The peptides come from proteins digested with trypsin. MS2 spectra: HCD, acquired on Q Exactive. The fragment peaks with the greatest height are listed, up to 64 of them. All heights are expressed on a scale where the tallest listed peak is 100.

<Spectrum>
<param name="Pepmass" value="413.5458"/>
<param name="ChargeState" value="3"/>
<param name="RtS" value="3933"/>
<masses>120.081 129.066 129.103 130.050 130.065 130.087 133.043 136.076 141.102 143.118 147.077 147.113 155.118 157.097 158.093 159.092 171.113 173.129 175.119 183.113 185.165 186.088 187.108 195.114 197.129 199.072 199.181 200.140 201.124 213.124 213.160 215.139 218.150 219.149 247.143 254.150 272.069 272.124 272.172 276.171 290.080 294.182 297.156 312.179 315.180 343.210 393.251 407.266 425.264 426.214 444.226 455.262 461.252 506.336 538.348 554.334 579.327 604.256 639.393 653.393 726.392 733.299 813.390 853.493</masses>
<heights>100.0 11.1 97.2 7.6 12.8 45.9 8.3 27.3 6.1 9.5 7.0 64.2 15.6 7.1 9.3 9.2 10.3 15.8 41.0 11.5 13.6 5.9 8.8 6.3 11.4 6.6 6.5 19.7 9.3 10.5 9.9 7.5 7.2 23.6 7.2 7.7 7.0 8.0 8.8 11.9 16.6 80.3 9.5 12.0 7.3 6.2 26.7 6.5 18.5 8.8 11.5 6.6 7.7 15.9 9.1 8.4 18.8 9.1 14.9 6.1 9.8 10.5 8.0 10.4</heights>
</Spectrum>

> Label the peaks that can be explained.
immonium F = 120.081, y1-H2O+ = 129.103, y1-NH3+ = 130.087, immonium C(cam) = 133.043, y1+ = 147.113, b2++ = 158.093, immonium W = 159.092, y3++ = 197.129, y2-H2O+ = 276.171, y2+ = 294.182, b2+ = 315.180, y3+ = 393.251, b3-H2O+ = 426.214, b3+ = 444.226, y4+ = 506.336, b4+ = 604.256, b5+ = 733.299

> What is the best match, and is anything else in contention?
KWEC(cam)ELVFK - 99%

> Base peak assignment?
The ion immonium F accounts for m/z 120.081: the immonium ion of phenylalanine.

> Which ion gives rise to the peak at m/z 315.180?
Peak m/z 315.180 -> b2+: the first 2 residues (KW), charge 1+.